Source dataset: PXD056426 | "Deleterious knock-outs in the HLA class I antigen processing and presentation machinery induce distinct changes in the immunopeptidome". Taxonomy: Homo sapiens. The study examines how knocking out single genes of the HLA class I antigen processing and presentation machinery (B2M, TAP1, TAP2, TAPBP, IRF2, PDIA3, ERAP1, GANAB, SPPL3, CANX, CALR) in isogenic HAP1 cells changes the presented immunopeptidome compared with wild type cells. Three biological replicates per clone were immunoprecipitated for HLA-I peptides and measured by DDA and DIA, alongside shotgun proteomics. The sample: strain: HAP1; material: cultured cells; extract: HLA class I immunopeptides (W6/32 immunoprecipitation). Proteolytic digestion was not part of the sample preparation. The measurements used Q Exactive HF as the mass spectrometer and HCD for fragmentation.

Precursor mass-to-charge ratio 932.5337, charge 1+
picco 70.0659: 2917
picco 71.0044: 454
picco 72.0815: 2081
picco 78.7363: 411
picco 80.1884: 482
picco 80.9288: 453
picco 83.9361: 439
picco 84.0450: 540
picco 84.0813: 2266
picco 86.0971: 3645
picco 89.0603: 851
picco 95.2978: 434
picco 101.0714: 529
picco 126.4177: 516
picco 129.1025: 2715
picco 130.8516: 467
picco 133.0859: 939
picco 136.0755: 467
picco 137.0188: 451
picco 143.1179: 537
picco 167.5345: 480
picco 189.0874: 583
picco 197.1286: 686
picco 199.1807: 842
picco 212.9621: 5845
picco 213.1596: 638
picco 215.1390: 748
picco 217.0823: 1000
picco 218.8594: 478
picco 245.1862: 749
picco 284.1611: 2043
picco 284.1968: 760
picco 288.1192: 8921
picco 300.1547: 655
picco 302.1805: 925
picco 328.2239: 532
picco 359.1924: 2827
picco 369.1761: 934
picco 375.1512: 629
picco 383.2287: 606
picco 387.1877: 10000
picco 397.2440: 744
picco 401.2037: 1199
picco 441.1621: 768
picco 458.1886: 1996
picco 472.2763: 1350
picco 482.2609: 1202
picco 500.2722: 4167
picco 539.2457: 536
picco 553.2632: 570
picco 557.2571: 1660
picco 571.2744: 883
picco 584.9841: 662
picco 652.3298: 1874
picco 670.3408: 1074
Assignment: SEAVISTIL [secure, 98%]
Modifications: none
Chemical formula: C41H73N9O15
Calculated monoisotopic mass: 931.5226 Da
Explained intensity: 53%
Cleavages seen: 5 of 8
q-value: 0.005
Measured neutral mass: 931.526 Da
Order not shown by the fragments: S1-E2, S6-T7
Marked peaks: 72.08: imm. V, 84.05: imm. E-H2O, 86.10: imm. L/I, 189.09: a2+, 197.13: int TI-H2O, 213.16: int VI, 215.14: int TI, 217.08: b2+, 245.19: y2+, 284.20: int AVI, 288.12: b3+, 300.15: int EAV, 328.22: y3-H2O+, 359.19: a4+, 369.18: b4-H2O+, 387.19: b4+, 472.28: a5+, 482.26: b5-H2O+, 500.27: b5+, 670.34: b7-H2O+